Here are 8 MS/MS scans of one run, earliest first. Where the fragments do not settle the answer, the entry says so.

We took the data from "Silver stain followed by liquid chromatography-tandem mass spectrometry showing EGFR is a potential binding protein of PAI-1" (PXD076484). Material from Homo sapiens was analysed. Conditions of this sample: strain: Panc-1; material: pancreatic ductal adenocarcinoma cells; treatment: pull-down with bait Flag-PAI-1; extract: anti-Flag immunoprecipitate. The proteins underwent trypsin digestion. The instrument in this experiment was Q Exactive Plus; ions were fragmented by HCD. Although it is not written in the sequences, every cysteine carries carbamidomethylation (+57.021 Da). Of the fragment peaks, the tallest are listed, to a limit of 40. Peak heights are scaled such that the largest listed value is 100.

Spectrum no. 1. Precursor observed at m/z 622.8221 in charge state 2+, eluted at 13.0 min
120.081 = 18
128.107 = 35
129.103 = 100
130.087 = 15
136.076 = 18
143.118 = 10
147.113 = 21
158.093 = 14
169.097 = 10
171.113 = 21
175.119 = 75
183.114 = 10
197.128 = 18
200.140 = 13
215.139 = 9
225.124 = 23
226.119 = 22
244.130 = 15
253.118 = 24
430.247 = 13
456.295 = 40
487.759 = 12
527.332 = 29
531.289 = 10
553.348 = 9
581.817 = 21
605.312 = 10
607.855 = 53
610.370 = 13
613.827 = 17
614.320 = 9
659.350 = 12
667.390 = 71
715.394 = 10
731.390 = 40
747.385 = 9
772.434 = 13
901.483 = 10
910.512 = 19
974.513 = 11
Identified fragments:
| m/z | ion |
|---|---|
| 175.119 | y1 +R |
| 456.295 | y4 +PAL |
| 527.332 | y5 +A |
| 731.390 | y7 +GM(+15.99) |
| 430.247 | y8++ +K |
| 974.513 | y9 +D |
| 487.759 | y9++ |
| 158.093 | y1-NH3 |
| 610.370 | y6-CH4SO |
| 667.390 | y7-CH4SO |
| 910.512 | y9-CH4SO |
| 253.118 | b2-H2O |
| 128.107 | a1 |
Candidate peptides:
  (+42.01)-IDDKGM(+15.99)APALR (prob. 90%)
Residues whose order the peaks leave open: I1-D2, G5-M6, P8-L10

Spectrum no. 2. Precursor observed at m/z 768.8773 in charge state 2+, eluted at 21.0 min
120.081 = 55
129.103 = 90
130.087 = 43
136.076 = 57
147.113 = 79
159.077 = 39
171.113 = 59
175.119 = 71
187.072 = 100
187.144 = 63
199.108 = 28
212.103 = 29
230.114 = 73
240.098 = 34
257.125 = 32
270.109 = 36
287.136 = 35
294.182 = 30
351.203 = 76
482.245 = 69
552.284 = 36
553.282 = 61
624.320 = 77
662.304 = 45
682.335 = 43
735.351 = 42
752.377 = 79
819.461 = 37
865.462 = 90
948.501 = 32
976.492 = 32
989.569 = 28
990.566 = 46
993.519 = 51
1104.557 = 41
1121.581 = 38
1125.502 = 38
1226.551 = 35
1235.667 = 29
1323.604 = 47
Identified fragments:
| m/z | ion |
|---|---|
| 147.113 | y1 +K |
| 294.182 | y2 +F |
| 351.203 | y3 +G |
| 482.245 | y4 +M |
| 553.282 | y5 +A |
| 624.320 | y6 +A |
| 752.377 | y7 +Q |
| 865.462 | y8 +I |
| 993.519 | y9 +Q |
| 1121.581 | y10 +Q |
| 187.072 | b2 +GE |
| 129.103 | y1-H2O |
| 130.087 | y1-NH3 |
| 735.351 | y7-NH3 |
| 976.492 | y9-NH3 |
| 1104.557 | y10-NH3 |
| 270.109 | b3-H2O |
| 1226.551 | b12-NH3 |
| 159.077 | a2 |
| 212.103 | internal TQ-H2O |
| 230.114 | internal TQ |
| 257.125 | internal QQ |
| 120.081 | imm. F |
Candidate peptides:
  GETQQQIQAAMGFK (prob. 99%)
Residues whose order the peaks leave open: G1-E2, T3-Q4

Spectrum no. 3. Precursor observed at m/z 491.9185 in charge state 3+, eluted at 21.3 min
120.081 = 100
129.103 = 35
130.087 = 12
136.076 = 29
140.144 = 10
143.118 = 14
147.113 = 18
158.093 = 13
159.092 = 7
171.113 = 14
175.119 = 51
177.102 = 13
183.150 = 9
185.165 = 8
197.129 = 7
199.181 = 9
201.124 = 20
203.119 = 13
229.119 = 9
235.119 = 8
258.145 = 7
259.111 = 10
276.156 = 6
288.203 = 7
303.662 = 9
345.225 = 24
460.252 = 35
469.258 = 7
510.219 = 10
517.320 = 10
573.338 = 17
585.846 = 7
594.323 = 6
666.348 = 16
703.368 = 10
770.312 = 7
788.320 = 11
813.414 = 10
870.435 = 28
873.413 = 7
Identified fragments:
| m/z | ion |
|---|---|
| 175.119 | y1 +R |
| 345.225 | y3 +VA |
| 460.252 | y4 +D |
| 573.338 | y5 +I |
| 594.323 | y10++ |
| 788.320 | b6 |
| 158.093 | y1-NH3 |
| 770.312 | b6-H2O |
| 259.111 | a2 |
Candidate peptides:
  (+26.02)-EMDRETLIDVAR (prob. 85%)
Residues whose order the peaks leave open: E1-M2, D3-T6, V10-A11

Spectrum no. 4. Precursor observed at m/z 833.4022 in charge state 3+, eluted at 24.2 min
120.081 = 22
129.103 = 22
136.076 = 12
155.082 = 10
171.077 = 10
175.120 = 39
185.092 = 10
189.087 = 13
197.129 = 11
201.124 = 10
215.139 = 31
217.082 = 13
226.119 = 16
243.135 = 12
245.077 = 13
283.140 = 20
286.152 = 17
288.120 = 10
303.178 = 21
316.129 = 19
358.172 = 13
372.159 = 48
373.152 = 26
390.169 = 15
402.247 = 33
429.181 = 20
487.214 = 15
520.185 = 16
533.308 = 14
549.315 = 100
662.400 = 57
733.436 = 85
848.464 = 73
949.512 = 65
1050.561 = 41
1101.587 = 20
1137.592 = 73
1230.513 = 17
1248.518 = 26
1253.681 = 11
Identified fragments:
| m/z | ion |
|---|---|
| 175.120 | y1 +R |
| 303.178 | y2 +Q |
| 402.247 | y3 +V |
| 549.315 | y4 +F |
| 662.400 | y5 +I |
| 733.436 | y6 +A |
| 848.464 | y7 +D |
| 949.512 | y8 +T |
| 1050.561 | y9 +T |
| 1137.592 | y10 +S |
| 243.135 | b2 +EL |
| 390.169 | b3 +M(+15.99) |
| 1248.518 | b10 |
| 286.152 | y2-NH3 |
| 372.159 | b3-H2O |
| 429.181 | b4-H2O |
| 1230.513 | b10-H2O |
| 215.139 | a2 |
| 155.082 | internal GP |
| 171.077 | internal ST-H2O |
| 189.087 | internal ST |
| 201.124 | internal IS |
| 217.082 | internal TD |
| 245.077 | internal DE |
| 288.120 | internal TDA |
| 316.129 | internal PW(+31.99) |
| 358.172 | internal NKD |
| 373.152 | internal GPW(+31.99) |
| 487.214 | internal NKDE |
| 520.185 | internal M(+15.99)GPW(+31.99) |
| 120.081 | imm. F |
Candidate peptides:
  ELM(+15.99)GPW(+31.99)NKDEISTTDAIFVQR (prob. 80%)

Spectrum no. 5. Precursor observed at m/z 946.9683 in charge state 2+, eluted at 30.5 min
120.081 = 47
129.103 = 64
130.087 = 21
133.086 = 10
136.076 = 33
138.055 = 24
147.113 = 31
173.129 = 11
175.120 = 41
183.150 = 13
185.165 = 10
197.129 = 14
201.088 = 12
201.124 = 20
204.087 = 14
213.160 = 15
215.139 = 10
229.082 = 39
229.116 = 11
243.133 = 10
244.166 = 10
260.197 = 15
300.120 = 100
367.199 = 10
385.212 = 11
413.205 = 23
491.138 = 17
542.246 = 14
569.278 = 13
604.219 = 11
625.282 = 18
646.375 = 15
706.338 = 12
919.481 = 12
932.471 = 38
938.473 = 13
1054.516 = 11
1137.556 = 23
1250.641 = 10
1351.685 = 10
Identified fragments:
| m/z | ion |
|---|---|
| 147.113 | y1 +K |
| 569.278 | y4 +YQM |
| 706.338 | y5 +H |
| 1137.556 | y9 |
| 1250.641 | y10 +L |
| 1351.685 | y11 +T |
| 229.082 | b2 +(+26.02)-SD |
| 300.120 | b3 +A |
| 413.205 | b4 +L |
| 542.246 | b5 +E |
| 129.103 | y1-H2O |
| 130.087 | y1-NH3 |
| 625.282 | b6-H2O |
| 201.088 | a2 |
| 385.212 | a4 |
| 197.129 | internal TL-H2O |
| 215.139 | internal TL |
| 243.133 | internal LE |
| 120.081 | imm. F |
| 136.076 | imm. Y |
Candidate peptides:
  (+26.02)-SDALETLGFLNHYQMK (prob. 85%)
Residues whose order the peaks leave open: S1-D2, G8-N11, Y13-M15

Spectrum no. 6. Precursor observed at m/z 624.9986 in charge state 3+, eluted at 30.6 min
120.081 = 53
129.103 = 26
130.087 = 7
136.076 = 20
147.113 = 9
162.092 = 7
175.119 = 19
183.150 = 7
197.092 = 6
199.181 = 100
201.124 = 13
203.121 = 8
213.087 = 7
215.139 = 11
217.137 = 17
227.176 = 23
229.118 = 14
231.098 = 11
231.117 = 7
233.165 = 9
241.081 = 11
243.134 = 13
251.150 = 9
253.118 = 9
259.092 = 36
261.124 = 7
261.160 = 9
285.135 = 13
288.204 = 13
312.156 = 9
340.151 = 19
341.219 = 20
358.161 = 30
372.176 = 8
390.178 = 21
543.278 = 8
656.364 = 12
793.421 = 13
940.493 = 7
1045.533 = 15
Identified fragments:
| m/z | ion |
|---|---|
| 253.118 | y2 +FS |
| 390.178 | y3 +H |
| 1045.533 | y9 |
| 227.176 | b2 +LI |
| 199.181 | a2 |
| 340.151 | internal EEV-H2O |
| 358.161 | internal EEV |
| 372.176 | internal IEE |
| 120.081 | imm. F |
Candidate peptides:
  LIEEVMIGEDKLIHFS (prob. 75%)

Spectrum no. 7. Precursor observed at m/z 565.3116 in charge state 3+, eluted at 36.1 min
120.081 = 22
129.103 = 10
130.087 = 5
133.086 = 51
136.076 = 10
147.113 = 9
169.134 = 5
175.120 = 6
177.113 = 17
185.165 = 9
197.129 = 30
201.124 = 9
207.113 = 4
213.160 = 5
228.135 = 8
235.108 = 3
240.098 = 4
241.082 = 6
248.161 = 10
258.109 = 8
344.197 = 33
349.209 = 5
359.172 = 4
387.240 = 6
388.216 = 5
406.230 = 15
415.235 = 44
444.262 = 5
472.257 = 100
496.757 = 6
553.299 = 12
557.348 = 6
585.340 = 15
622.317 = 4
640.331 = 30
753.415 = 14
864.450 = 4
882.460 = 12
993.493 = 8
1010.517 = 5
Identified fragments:
| m/z | ion |
|---|---|
| 147.113 | y1 +K |
| 248.161 | y2 +T |
| 349.209 | y3 +T |
| 406.230 | y4 +G |
| 553.299 | y5 +F |
| 640.331 | y6 +S |
| 753.415 | y7 +I |
| 882.460 | y8 +E |
| 1010.517 | y9 +Q |
| 197.129 | b2 +(+26.02)-LG |
| 344.197 | b3 +F |
| 415.235 | b4 +A |
| 472.257 | b5 +G |
| 585.340 | b6 +L |
| 129.103 | y1-H2O |
| 130.087 | y1-NH3 |
| 388.216 | y4-H2O |
| 622.317 | y6-H2O |
| 864.450 | y8-H2O |
| 993.493 | y9-NH3 |
| 496.757 | y9-H2O++ |
| 169.134 | a2 |
| 387.240 | a4 |
| 444.262 | a5 |
| 557.348 | a6 |
| 185.165 | internal LV-CO |
| 201.124 | internal IS |
| 207.113 | internal SF-CO |
| 213.160 | internal LV |
| 228.135 | internal VQ |
| 235.108 | internal SF |
| 240.098 | internal QE-H2O |
| 258.109 | internal QE |
| 120.081 | imm. F |
Candidate peptides:
  (+26.02)-LGFAGLVQEISFGTTK (prob. 90%)
Residues whose order the peaks leave open: L1-G2

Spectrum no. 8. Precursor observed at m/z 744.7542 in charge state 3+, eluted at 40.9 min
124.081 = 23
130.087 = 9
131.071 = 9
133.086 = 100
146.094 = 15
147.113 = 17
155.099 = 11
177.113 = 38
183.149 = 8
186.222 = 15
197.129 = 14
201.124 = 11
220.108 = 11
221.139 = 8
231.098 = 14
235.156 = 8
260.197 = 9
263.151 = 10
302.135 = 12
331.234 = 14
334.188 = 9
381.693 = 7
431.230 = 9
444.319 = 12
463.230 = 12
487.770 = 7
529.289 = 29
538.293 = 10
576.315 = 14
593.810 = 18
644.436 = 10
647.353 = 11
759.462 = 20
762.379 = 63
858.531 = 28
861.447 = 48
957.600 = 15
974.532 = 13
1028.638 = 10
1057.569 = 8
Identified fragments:
| m/z | ion |
|---|---|
| 147.113 | y1 +K |
| 260.197 | y2 +I |
| 331.234 | y3 +A |
| 444.319 | y4 +L |
| 644.436 | y6 +SI |
| 759.462 | y7 +D |
| 858.531 | y8 +V |
| 957.600 | y9 +V |
| 1028.638 | y10 +A |
| 263.151 | b2 +(+26.02)-VH |
| 334.188 | b3 +A |
| 463.230 | b4 +E |
| 576.315 | b5 +L |
| 647.353 | b6 +A |
| 762.379 | b7 +D |
| 381.693 | b7++ |
| 861.447 | b8 +V |
| 431.230 | b8++ |
| 974.532 | b9 +L |
| 487.770 | b9++ |
| 538.293 | b10++ +T |
| 130.087 | y1-NH3 |
| 1057.569 | b10-H2O |
| 529.289 | b10-H2O++ |
| 593.810 | b11-H2O++ |
| 235.156 | a2 |
| 201.124 | internal SI |
| 231.098 | internal TE |
| 302.135 | internal TEA |
Candidate peptides:
  (+26.02)-VHAELADVLTEAVVDSILAIK (prob. 85%)
Residues whose order the peaks leave open: V1-H2, S16-I17